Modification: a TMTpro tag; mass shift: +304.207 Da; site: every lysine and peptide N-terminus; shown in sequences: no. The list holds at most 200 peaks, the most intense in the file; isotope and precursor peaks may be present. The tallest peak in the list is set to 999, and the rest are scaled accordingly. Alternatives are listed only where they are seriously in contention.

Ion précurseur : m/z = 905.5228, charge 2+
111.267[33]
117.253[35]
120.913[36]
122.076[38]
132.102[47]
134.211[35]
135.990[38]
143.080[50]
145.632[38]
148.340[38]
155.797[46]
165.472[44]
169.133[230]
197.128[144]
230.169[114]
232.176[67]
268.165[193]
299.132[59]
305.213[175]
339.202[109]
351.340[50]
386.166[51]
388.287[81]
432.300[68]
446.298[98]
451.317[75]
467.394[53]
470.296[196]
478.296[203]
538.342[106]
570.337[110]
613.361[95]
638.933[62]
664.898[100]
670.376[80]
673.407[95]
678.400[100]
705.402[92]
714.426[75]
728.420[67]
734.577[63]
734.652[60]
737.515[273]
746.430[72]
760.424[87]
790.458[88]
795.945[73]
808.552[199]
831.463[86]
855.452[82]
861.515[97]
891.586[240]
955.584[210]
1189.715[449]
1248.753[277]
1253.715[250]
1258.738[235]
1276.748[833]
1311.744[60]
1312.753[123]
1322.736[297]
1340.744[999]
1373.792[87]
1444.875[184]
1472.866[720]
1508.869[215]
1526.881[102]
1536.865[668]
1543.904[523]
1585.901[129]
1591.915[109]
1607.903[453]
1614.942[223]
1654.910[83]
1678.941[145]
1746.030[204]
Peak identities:
1340.744,b7
1276.748,b7-CH4SO
1472.866,b9-CH4SO
1536.865,b9
1543.904,b10-CH4SO
1607.903,b10
1189.715,b6-CH4SO
1322.736,b7-H2O
737.515,b1
1253.715,b6
891.586,b3-CH4SO
1614.942,b11-CH4SO
1508.869,a9
955.584,b3
808.552,b2
470.296,y5
268.165,PVA internal
305.213,tag ion
1678.941,b11
1312.753,a7
339.202,PVAA internal
760.424,b9-NH3(2+)
1373.792,b8-CH4SO
831.463,b11-NH3(2+)
855.452,y9
795.945,b10-NH3(2+)
299.132,PSN internal
386.166,PSNS internal
Rank 1: KAM(ox)PSNSPVAAL
Conf.: 99%
Also possible: none close
Formula: C67[13C]14H138N16[15N]4O23S | Calculated mass: 1809.0316 Da | Precursor mass error: -0.3 ppm | Bond coverage: 8 of 11 | Taxon: Mus musculus

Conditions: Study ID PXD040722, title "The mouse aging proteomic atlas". Biological source: Mus musculus. Sample details: strain: C57BL/6J; genotype: wild type; mixed in run: ages 6, 15, 24 and 30 months. The protease used was trypsin. Acquisition instrument: Orbitrap Fusion Lumos.